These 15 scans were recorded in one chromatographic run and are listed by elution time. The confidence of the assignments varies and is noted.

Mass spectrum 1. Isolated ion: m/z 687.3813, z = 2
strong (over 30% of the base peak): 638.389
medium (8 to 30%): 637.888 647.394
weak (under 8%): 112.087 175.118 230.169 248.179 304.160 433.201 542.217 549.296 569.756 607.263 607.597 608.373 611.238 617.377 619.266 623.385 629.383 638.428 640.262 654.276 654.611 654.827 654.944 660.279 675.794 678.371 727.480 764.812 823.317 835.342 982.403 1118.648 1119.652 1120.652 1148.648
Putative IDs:
#1 (tmt)-AK(tmt)S(ph)LSSSR | more likely than not
Precursor neutral mass: 1372.748 Da
Assigned peaks:
m/z 112.087: imm(R-NH3)
m/z 175.118: y1+
m/z 230.169: cleaved tag
m/z 549.296: y5+
m/z 638.389: parent-H3PO4++
m/z 678.371: parent-H2O++
m/z 727.480: b3-H3PO4+

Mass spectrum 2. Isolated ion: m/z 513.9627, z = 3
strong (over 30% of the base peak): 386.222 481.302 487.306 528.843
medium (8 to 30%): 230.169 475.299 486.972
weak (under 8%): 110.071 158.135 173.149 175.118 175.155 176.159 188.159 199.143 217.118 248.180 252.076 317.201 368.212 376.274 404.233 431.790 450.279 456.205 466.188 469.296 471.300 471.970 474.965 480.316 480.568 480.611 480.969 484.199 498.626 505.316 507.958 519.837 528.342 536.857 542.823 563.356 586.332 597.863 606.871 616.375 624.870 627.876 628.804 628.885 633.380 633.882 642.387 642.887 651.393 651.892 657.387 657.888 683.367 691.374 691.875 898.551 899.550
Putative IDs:
#1 (tmt)-SS(ph)PPK(tmt)EK(tmt) | almost certain
Calculated mass: 1538.8678 Da | Intensity explained: 66% | Precursor neutral mass: 1538.866 Da | Residues the ladder does not order: none
Assigned peaks:
m/z 230.169: cleaved tag
m/z 317.201: b1+
m/z 376.274: y1+
m/z 386.222: b2-H3PO4+
m/z 431.790: y3++
m/z 456.205: a2+
m/z 466.188: b2-H2O+
m/z 469.296: b5-H3PO4++
m/z 480.316: y4++
m/z 481.302: parent-H3PO4+++
m/z 484.199: b2+
m/z 487.306: y2-H2O+
m/z 505.316: y2+
m/z 507.958: parent-H2O+++
m/z 519.837: y5-H2O++
m/z 528.843: y5++
m/z 563.356: y6-H3PO4++

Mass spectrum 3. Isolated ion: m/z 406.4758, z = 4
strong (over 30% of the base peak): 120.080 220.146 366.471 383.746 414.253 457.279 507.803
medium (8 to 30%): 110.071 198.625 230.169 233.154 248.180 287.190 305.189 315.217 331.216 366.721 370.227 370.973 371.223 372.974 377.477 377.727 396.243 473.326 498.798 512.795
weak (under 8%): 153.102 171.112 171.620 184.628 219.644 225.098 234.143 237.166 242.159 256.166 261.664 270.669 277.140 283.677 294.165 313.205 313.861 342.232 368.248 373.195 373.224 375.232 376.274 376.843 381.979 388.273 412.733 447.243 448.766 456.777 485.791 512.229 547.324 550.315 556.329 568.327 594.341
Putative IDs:
#1 (tmt)-TT(ph)PTFHRPK(tmt) | highly likely
#2 (tmt)-T(ph)TPTFHRPK(tmt) | less likely
Calculated mass: 1621.8747 Da | Intensity explained: 54% | Protein match: Large ribosomal subunit protein uL23 (rpl23a, F1QGI3) | Position in protein: 41-49 | Precursor neutral mass: 1621.874 Da | Residues the ladder does not order: none
Assigned peaks, taking the likeliest candidate:
m/z 110.071: imm(H)
m/z 120.080: imm(F)
m/z 230.169: cleaved tag
m/z 237.166: y2++
m/z 256.166: y4+++
m/z 294.165: internal HR
m/z 305.189: y5+++
m/z 315.217: y3++
m/z 331.216: b1+
m/z 371.223: y7+++
m/z 375.232: y4-NH3++
m/z 376.274: y1+
m/z 381.979: parent-H3PO4++++
m/z 383.746: y4++
m/z 414.253: b2-H3PO4+
m/z 448.766: y5-NH3++
m/z 457.279: y5++
m/z 473.326: y2+
m/z 498.798: y6-H2O++
m/z 507.803: y6++
m/z 512.229: b2+
m/z 547.324: y7-H2O++
m/z 556.329: y7++

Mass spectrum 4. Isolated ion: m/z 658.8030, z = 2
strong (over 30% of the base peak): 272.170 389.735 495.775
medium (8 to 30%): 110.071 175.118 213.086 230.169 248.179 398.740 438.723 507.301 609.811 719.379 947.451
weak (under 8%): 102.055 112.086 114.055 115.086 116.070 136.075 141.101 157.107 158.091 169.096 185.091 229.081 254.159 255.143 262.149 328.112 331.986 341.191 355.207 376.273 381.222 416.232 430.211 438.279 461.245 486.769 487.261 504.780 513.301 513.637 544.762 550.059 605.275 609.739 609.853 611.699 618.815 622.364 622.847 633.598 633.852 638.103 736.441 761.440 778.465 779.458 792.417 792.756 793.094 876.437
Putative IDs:
#1 (ac)-ADPDPALRS(ph)PR | almost certain
Calculated mass: 1315.5922 Da | Intensity explained: 68% | Protein match: Cold shock domain containing C2, RNA binding b (csdc2b, A0A0G2KDN7) | Position in protein: 2-12 | Precursor neutral mass: 1315.591 Da | Residues the ladder does not order: P3-D4, P5-S9
Assigned peaks:
m/z 112.086: imm(R-NH3)
m/z 114.055: b1+
m/z 141.101: internal PA-CO
m/z 157.107: y1-H2O+
m/z 158.091: y1-NH3+
m/z 169.096: internal PA
m/z 175.118: y1+
m/z 185.091: internal DP-CO
m/z 213.086: internal DP
m/z 229.081: b2+
m/z 254.159: y2-H2O+
m/z 255.143: y2-NH3+
m/z 272.170: y2+
m/z 328.112: internal DPD
m/z 341.191: y3-H3PO4+
m/z 389.735: y7-H3PO4++
m/z 430.211: y7-NH3++
m/z 438.279: internal PALR
m/z 438.723: y7++
m/z 495.775: y9-H3PO4++
m/z 544.762: y9++
m/z 605.275: internal PALRS(ph)
m/z 609.811: parent-H3PO4++
m/z 778.465: y7-H3PO4+
m/z 876.437: y7+
m/z 947.451: b9-H3PO4+

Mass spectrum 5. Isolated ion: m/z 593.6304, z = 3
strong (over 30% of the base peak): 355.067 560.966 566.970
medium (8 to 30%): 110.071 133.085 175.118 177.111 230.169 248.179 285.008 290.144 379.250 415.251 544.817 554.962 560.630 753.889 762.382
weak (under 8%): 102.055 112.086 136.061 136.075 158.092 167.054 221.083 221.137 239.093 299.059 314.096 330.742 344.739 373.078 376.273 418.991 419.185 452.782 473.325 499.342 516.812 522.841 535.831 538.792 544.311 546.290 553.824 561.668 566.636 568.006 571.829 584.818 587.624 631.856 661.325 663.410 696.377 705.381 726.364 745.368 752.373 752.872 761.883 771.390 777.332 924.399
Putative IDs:
#1 (tmt)-TK(tmt)S(ph)FGATEEDR | highly likely
#2 (tmt)-T(ph)K(tmt)SFGATEEDR | less likely
Calculated mass: 1777.8653 Da | Intensity explained: 40% | Protein match: SH3 and multiple ankyrin repeat domains protein 3 isoform X1 (shank3a, A0AC58HWG2) | Position in protein: 940-950 | Precursor neutral mass: 1777.869 Da | Residues the ladder does not order: T1-K2, G5-E8
Assigned peaks, taking the likeliest candidate:
m/z 102.055: imm(E)
m/z 112.086: imm(R-NH3)
m/z 158.092: y1-NH3+
m/z 175.118: y1+
m/z 230.169: cleaved tag
m/z 290.144: y2+
m/z 344.739: b2++
m/z 379.250: b3-H3PO4++
m/z 419.185: y3+
m/z 452.782: b4-H3PO4++
m/z 516.812: b6-H3PO4++
m/z 560.966: parent-H3PO4+++
m/z 587.624: parent-H2O+++
m/z 631.856: b8-H3PO4++
m/z 696.377: b9-H3PO4++
m/z 745.368: b9++
m/z 753.889: b10-H3PO4++
m/z 777.332: y7+
m/z 924.399: y8+

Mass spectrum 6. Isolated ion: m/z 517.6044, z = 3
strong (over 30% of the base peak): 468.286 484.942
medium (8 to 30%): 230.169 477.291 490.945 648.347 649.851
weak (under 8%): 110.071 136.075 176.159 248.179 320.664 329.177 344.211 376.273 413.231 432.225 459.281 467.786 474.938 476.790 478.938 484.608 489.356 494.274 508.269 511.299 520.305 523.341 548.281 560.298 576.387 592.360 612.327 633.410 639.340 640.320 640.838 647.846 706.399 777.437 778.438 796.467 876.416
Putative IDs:
#1 (tmt)-SDS(ph)RYGSLK(tmt) | highly likely
Calculated mass: 1549.7907 Da | Intensity explained: 47% | Protein match: Uncharacterized protein si:ch1073-456m8.1 (si:ch1073-456m8.1, A0A8M3AX92) | Position in protein: 44-52 | Precursor neutral mass: 1549.791 Da | Residues the ladder does not order: S1-D2
Assigned peaks:
m/z 136.075: imm(Y)
m/z 230.169: cleaved tag
m/z 329.177: b4-H3PO4++
m/z 376.273: y1+
m/z 432.225: b2+
m/z 467.786: y6-H2O++
m/z 476.790: y6++
m/z 484.942: parent-H3PO4+++
m/z 489.356: y2+
m/z 511.299: y7-H3PO4++
m/z 576.387: y3+
m/z 633.410: y4+
m/z 796.467: y5+

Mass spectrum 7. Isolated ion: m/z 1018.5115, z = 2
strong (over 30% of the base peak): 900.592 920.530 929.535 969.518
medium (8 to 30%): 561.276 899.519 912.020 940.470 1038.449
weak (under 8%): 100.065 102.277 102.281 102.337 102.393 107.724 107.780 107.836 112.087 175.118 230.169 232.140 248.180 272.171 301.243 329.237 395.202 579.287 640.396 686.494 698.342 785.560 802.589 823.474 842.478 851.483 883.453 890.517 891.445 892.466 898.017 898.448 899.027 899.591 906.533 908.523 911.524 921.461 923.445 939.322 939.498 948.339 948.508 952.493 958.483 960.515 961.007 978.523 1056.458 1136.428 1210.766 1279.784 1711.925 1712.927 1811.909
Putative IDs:
#1 (tmt)-VK(tmt)VDGPRS(ph)PS(ph)YGR | almost certain
Calculated mass: 2035.0059 Da | Intensity explained: 30% | Precursor neutral mass: 2035.008 Da | Residues the ladder does not order: G5-R7, S8-S10
Assigned peaks:
m/z 112.087: imm(R-NH3)
m/z 175.118: y1+
m/z 230.169: cleaved tag
m/z 232.140: y2+
m/z 301.243: a1+
m/z 329.237: b1+
m/z 395.202: y3+
m/z 561.276: y5-H3PO4+
m/z 640.396: b8-H3PO4++
m/z 686.494: b2+
m/z 785.560: b3+
m/z 900.592: b4+
m/z 969.518: parent-H3PO4++
m/z 1038.449: y9-H3PO4+
m/z 1136.428: y9+
m/z 1210.766: b7+
m/z 1279.784: b8-H3PO4+

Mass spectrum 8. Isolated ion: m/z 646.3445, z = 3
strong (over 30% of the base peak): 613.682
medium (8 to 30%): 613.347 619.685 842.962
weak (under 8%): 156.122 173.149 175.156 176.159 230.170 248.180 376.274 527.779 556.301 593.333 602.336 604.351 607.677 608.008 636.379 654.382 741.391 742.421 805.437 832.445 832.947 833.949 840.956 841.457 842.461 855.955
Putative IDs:
#1 (tmt)-S(ph)K(tmt)EREDMFK(tmt) | highly likely
Calculated mass: 1936.0098 Da | Intensity explained: 58% | Protein match: Serine/threonine-protein kinase PRP4 homolog (prpf4ba, B0V1K6) | Position in protein: 477-485 | Precursor neutral mass: 1936.012 Da | Residues the ladder does not order: S1-E3, R4-D6, M7-F8
Assigned peaks:
m/z 230.170: cleaved tag
m/z 376.274: y1+
m/z 527.779: y6++
m/z 593.333: b6-H3PO4++
m/z 613.682: parent-H3PO4+++
m/z 654.382: y3+

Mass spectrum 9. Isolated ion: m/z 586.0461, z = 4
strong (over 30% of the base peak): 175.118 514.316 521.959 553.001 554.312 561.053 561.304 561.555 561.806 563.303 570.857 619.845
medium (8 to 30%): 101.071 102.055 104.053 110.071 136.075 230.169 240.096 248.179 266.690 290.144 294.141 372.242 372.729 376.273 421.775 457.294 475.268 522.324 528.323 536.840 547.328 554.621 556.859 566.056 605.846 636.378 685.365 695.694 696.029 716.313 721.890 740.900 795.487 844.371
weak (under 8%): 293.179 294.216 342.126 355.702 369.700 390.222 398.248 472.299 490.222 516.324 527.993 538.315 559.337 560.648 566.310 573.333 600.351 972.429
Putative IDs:
#1 (tmt)-S(ph)K(tmt)SVANLMQQEPAEDR | more likely than not
#2 (tmt)-SK(tmt)S(ph)VANLMQQEPAEDR | less likely
Protein match: BAR/IMD domain-containing adapter protein 2-like 1 (baiap2l1b, A0A8M3AYE5) | Position in protein: 401-416 | Precursor neutral mass: 2340.155 Da
Assigned peaks, taking the likeliest candidate:
m/z 101.071: imm(Q)
m/z 102.055: imm(E)
m/z 104.053: imm(M)
m/z 175.118: y1+
m/z 230.169: cleaved tag
m/z 290.144: y2+
m/z 294.141: y5++
m/z 372.242: b3-H3PO4++
m/z 421.775: b4-H3PO4++
m/z 457.294: b5-H3PO4++
m/z 490.222: y4+
m/z 514.316: b6-H3PO4++
m/z 563.303: b6++
m/z 570.857: b7-H3PO4++
m/z 619.845: b7++
m/z 636.378: b8-H3PO4++
m/z 685.365: b8++
m/z 716.313: y6+
m/z 844.371: y7+
m/z 972.429: y8+

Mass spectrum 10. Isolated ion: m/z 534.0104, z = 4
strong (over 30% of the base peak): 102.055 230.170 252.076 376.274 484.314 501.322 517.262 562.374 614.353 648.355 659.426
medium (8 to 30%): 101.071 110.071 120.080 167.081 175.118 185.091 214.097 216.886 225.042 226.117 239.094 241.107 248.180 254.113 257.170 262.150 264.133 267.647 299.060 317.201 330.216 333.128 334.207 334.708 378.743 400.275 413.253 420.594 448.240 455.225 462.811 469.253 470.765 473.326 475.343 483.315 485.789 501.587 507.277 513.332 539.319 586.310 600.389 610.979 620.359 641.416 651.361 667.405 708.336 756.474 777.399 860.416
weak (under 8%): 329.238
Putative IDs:
#1 (tmt)-SMSIESGSSDS(ph)PPSVK(tmt) | highly likely
Calculated mass: 2132.0114 Da | Intensity explained: 51% | Protein match: Intersectin-1 (itsn1, A0A8M2BIP7) | Position in protein: 991-1006 | Precursor neutral mass: 2132.012 Da | Residues the ladder does not order: S3-I4, S6-S11
Assigned peaks:
m/z 102.055: imm(E)
m/z 167.081: internal PS-H2O
m/z 185.091: internal PS
m/z 230.170: cleaved tag
m/z 317.201: b1+
m/z 330.216: y4++
m/z 376.274: y1+
m/z 378.743: y5++
m/z 413.253: y6-H3PO4++
m/z 448.240: b2+
m/z 470.765: y7-H3PO4++
m/z 475.343: y2+
m/z 507.277: a3+
m/z 517.262: b3-H2O+
m/z 562.374: y3+
m/z 586.310: y10-H3PO4++
m/z 620.359: a4+
m/z 641.416: y4-H2O+
m/z 648.355: b4+
m/z 659.426: y4+
m/z 756.474: y5+
m/z 777.399: b5+

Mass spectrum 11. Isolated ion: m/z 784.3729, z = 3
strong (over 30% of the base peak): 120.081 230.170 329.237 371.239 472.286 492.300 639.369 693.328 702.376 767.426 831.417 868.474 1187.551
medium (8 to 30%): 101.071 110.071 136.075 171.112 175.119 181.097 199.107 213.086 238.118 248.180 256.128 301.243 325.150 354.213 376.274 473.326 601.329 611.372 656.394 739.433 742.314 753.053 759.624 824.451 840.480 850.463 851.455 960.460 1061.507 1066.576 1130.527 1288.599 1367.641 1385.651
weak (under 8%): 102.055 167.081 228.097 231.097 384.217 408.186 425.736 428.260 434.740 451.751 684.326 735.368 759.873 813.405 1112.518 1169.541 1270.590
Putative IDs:
#1 (tmt)-VYFQTPTGS(ph)TEETETPVR | almost certain
Calculated mass: 2350.0933 Da | Intensity explained: 82% | Protein match: Protein phosphatase 1, regulatory (Inhibitor) subunit 14Bb isoform X1 (ppp1r14bb, A0AC58FXC0) | Position in protein: 15-32 | Precursor neutral mass: 2350.097 Da | Residues the ladder does not order: P6-T7, G8-S9, P16-V17
Assigned peaks:
m/z 101.071: imm(Q)
m/z 102.055: imm(E)
m/z 120.081: imm(F)
m/z 136.075: imm(Y)
m/z 171.112: internal TP-CO
m/z 175.119: y1+
m/z 181.097: internal TP-H2O
m/z 199.107: internal TP
m/z 213.086: internal TE-H2O
m/z 230.170: cleaved tag
m/z 231.097: internal TE
m/z 238.118: internal PTG-H2O
m/z 256.128: internal PTG
m/z 301.243: a1+
m/z 329.237: b1+
m/z 354.213: y3-NH3+
m/z 371.239: y3+
m/z 472.286: y4+
m/z 492.300: b2+
m/z 601.329: y5+
m/z 611.372: a3+
m/z 639.369: b3+
m/z 693.328: y13-H3PO4++
m/z 702.376: y6+
m/z 739.433: a4+
m/z 742.314: y13++
m/z 767.426: b4+
m/z 813.405: y7-H2O+
m/z 831.417: y7+
m/z 840.480: a5+
m/z 850.463: b5-H2O+
m/z 851.455: b5-NH3+
m/z 868.474: b5+
m/z 960.460: y8+
m/z 1061.507: y9+
m/z 1066.576: b7+
m/z 1130.527: y10-H3PO4+
m/z 1187.551: y11-H3PO4+
m/z 1288.599: y12-H3PO4+
m/z 1385.651: y13-H3PO4+

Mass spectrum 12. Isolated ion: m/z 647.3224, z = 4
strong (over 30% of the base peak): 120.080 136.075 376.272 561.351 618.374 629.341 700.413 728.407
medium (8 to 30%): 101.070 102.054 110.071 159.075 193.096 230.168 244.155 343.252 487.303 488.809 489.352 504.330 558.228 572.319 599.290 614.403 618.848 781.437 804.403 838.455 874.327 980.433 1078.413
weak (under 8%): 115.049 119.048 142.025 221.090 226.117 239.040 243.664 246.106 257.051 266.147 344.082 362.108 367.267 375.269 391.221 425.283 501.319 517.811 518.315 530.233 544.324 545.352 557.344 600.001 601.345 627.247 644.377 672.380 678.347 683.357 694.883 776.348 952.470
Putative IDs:
#1 (tmt)-IGGDGVPPS(ph)PVSNDFGYGGQK(tmt) | highly likely
#2 (tmt)-IGGDGVPPSPVS(ph)NDFGYGGQK(tmt) | less likely
Calculated mass: 2585.2569 Da | Intensity explained: 72% | Protein match: Far upstream element-binding protein 1 isoform X1 (fubp1, A0AB32TXQ2) | Position in protein: 36-56 | Precursor neutral mass: 2585.260 Da | Residues the ladder does not order: G2-D4, P7-F15
Assigned peaks, taking the likeliest candidate:
m/z 101.070: imm(Q)
m/z 115.049: internal GG
m/z 120.080: imm(F)
m/z 136.075: imm(Y)
m/z 193.096: internal GY-CO
m/z 221.090: internal GY
m/z 230.168: cleaved tag
m/z 244.155: y2-NH3++
m/z 343.252: b1+
m/z 362.108: internal PPS(ph)
m/z 376.272: y1+
m/z 391.221: y5++
m/z 487.303: y2-NH3+
m/z 504.330: y2+
m/z 544.324: y3-NH3+
m/z 558.228: internal PPS(ph)PV
m/z 561.351: y3+
m/z 572.319: b4+
m/z 599.290: y9-NH3++
m/z 601.345: y4-NH3+
m/z 618.374: y4+
m/z 629.341: b5+
m/z 700.413: a6+
m/z 728.407: b6+
m/z 781.437: y5+
m/z 838.455: y6+

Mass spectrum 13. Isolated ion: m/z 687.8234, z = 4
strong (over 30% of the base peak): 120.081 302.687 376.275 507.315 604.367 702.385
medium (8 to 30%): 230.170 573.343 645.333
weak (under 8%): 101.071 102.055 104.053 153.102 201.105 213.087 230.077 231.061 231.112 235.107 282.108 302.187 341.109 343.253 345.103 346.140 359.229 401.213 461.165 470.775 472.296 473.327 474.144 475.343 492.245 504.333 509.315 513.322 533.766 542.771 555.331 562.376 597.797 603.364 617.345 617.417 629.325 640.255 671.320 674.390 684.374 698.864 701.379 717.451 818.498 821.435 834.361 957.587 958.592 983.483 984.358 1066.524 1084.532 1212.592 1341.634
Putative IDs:
#1 (tmt)-IETEPS(ph)DTQENDDFTLPMK(tmt) | highly likely
Calculated mass: 2747.2655 Da | Intensity explained: 75% | Protein match: Eukaryotic translation initiation factor 2 subunit 2 (eif2s2, Q6NY78) | Position in protein: 102-120 | Precursor neutral mass: 2747.264 Da | Residues the ladder does not order: P5-F14
Assigned peaks:
m/z 101.071: imm(Q)
m/z 102.055: imm(E)
m/z 104.053: imm(M)
m/z 120.081: imm(F)
m/z 230.077: internal ND
m/z 230.170: cleaved tag
m/z 231.061: internal DD
m/z 302.687: y3++
m/z 343.253: b1+
m/z 345.103: internal NDD
m/z 359.229: y4++
m/z 376.275: y1+
m/z 472.296: b2+
m/z 474.144: internal ENDD
m/z 507.315: y2+
m/z 555.331: b3-H2O+
m/z 573.343: b3+
m/z 604.367: y3+
m/z 674.390: a4+
m/z 684.374: b4-H2O+
m/z 702.385: b4+
m/z 717.451: y4+
m/z 818.498: y5+
m/z 983.483: b7-H3PO4+
m/z 1084.532: b8-H3PO4+
m/z 1212.592: b9-H3PO4+
m/z 1341.634: b10-H3PO4+

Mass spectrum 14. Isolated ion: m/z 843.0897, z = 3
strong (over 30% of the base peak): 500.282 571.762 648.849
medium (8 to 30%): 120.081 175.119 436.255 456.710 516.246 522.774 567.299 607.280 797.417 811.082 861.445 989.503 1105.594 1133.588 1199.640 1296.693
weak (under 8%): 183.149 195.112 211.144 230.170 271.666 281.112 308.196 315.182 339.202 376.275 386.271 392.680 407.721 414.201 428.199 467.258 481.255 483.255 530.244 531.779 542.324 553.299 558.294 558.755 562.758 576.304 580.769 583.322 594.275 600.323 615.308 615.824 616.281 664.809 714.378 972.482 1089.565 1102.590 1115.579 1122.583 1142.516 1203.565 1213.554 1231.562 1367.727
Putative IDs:
#1 (tmt)-RSS(ph)SGAGFTAPPLQFVDPLDR | about even
#2 (tmt)-RS(ph)SSGAGFTAPPLQFVDPLDR | about even
#3 (tmt)-RSSS(ph)GAGFTAPPLQFVDPLDR | less likely
Protein match: Myosin light chain kinase, smooth muscle isoform X1 (mylk5, F1QPV1) | Position in protein: 205-225 | Precursor neutral mass: 2526.247 Da
Assigned peaks, taking the likeliest candidate:
m/z 120.081: imm(F)
m/z 175.119: y1+
m/z 183.149: internal PL-CO
m/z 195.112: internal PP
m/z 211.144: internal PL
m/z 230.170: cleaved tag
m/z 271.666: b3-H3PO4++
m/z 308.196: internal PPL
m/z 315.182: b4-H3PO4++
m/z 339.202: internal PLQ
m/z 386.271: b1+
m/z 392.680: b5++
m/z 407.721: b7-H3PO4++
m/z 428.199: b6++
m/z 436.255: internal PPLQ
m/z 456.710: b7++
m/z 481.255: b8-H3PO4++
m/z 483.255: y4-NH3+
m/z 500.282: y4+
m/z 530.244: b8++
m/z 531.779: b9-H3PO4++
m/z 542.324: b3-H3PO4+
m/z 567.299: b10-H3PO4++
m/z 571.762: b9-H2O++
m/z 580.769: b9++
m/z 583.322: internal PPLQF
m/z 600.323: y10++
m/z 607.280: b10-H2O++
m/z 615.308: y5+
m/z 615.824: b11-H3PO4++
m/z 616.281: b10++
m/z 648.849: y11++
m/z 664.809: b11++
m/z 714.378: y6+
m/z 861.445: y7+
m/z 972.482: y8-NH3+
m/z 989.503: y8+
m/z 1102.590: y9+
m/z 1133.588: b10-H3PO4+
m/z 1142.516: b9-H2O+
m/z 1199.640: y10+
m/z 1203.565: a10+
m/z 1213.554: b10-H2O+
m/z 1231.562: b10+
m/z 1296.693: y11+
m/z 1367.727: y12+

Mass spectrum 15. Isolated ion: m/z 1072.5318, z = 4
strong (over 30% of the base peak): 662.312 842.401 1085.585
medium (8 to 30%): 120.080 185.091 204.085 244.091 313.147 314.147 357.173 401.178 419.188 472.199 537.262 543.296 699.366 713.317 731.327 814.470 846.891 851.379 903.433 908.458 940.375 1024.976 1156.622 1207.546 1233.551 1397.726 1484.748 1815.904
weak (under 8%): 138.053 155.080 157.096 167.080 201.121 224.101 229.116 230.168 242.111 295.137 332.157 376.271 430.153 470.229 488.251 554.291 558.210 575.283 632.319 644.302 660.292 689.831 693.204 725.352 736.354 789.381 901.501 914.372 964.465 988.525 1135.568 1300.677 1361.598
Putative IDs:
#1 (tmt)-EESSPT(ph)PPVQDAQDIQDLLVPSFSPGSAPSSPVQTLTR | more likely than not
#2 (tmt)-EESS(ph)PTPPVQDAQDIQDLLVPSFSPGSAPSSPVQTLTR | less likely
Protein match: Caveolae-associated protein 2a isoform X1 (cavin2a, A0AC58GDR8) | Position in protein: 18-55 | Precursor neutral mass: 4286.098 Da
Assigned peaks, taking the likeliest candidate:
m/z 120.080: imm(F)
m/z 155.080: internal PG
m/z 157.096: internal SP-CO
m/z 167.080: internal SP-H2O
m/z 185.091: internal SP
m/z 201.121: internal DI-CO
m/z 224.101: internal SPG-H2O
m/z 229.116: internal DI
m/z 230.168: cleaved tag
m/z 242.111: internal SPG
m/z 244.091: internal QD
m/z 313.147: internal PGSA
m/z 314.147: internal PSF-H2O
m/z 332.157: internal PSF
m/z 357.173: internal QDI
m/z 419.188: internal PSFS
m/z 430.153: internal DAQD
m/z 472.199: internal DIQD
m/z 488.251: b2+
m/z 537.262: internal PPVQD
m/z 543.296: y10++
m/z 575.283: b3+
m/z 644.302: b4-H2O+
m/z 662.312: b4+
m/z 699.366: y14++
m/z 814.470: y7+
m/z 842.401: b6-H3PO4+
m/z 901.501: y8+
m/z 908.458: y18++
m/z 940.375: b6+
m/z 988.525: y9+
m/z 1085.585: y10+
m/z 1135.568: b9-H3PO4+
m/z 1156.622: y11+
m/z 1233.551: b9+
m/z 1300.677: y13+
m/z 1361.598: b10+
m/z 1397.726: y14+
m/z 1484.748: y15+
m/z 1815.904: y18+

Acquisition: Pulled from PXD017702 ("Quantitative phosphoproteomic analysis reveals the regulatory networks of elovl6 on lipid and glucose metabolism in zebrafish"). Species of origin: Danio rerio. Protease for the digest: trypsin. Instrument: Q Exactive Plus, HCD.